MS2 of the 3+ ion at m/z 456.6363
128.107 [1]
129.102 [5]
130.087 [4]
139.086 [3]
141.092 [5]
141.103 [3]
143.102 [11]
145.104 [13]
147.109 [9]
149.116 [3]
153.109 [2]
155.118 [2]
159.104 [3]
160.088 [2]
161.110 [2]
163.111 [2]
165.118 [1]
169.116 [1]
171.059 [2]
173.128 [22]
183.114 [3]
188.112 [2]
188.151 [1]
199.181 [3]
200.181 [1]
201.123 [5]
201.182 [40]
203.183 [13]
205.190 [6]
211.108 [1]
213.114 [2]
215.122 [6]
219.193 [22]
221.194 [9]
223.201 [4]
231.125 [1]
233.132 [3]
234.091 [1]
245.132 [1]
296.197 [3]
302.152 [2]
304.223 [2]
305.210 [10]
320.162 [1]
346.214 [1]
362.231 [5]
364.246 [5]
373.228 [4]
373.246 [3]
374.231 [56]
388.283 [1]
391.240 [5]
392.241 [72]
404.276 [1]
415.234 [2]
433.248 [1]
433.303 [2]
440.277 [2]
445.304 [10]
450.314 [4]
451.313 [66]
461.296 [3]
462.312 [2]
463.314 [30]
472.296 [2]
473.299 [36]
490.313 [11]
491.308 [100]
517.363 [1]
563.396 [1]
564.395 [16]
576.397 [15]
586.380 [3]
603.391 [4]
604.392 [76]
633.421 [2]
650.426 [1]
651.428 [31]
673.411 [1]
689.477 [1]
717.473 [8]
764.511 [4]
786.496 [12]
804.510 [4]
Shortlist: {"[+304.2054]-SVIISIK[+304.2054]": "50%", "[+304.2054]-SVLISLK[+304.2054]": "50%"}
Neutral mass: 1366.887 Da
Annotated peaks for the first candidate: {"internal IS-CO": 173.128, "internal IS": 201.123, "tag ion": 305.210, "a1": 364.246, "b1": 392.241, "y1-H2O": 433.303, "y1": 451.313, "a2": 463.314, "b2-H2O": 473.299, "b2": 491.308, "y2": 564.395, "a3": 576.397, "b3-H2O": 586.380, "b3": 604.392, "y3-H2O": 633.421, "y3": 651.428, "a4": 689.477, "b4": 717.473, "y4": 764.511, "b5-H2O": 786.496, "b5": 804.510}

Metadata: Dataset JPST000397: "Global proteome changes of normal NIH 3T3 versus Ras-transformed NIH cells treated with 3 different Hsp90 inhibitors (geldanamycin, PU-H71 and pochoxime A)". Sample origin: Mus musculus. Experimental condition: material: cultured fibroblast cells; time: 24 h treatment; medium: DMEM with 10% fetal bovine serum; mixed in run: normal NIH-3T3 and Ras-transformed NIH-3T3 cells treated with vehicle (DMSO), geldanamycin, PU-H71 or pochoxime A. The digestion used trypsin. Mass spectrometer: TripleTOF 5600.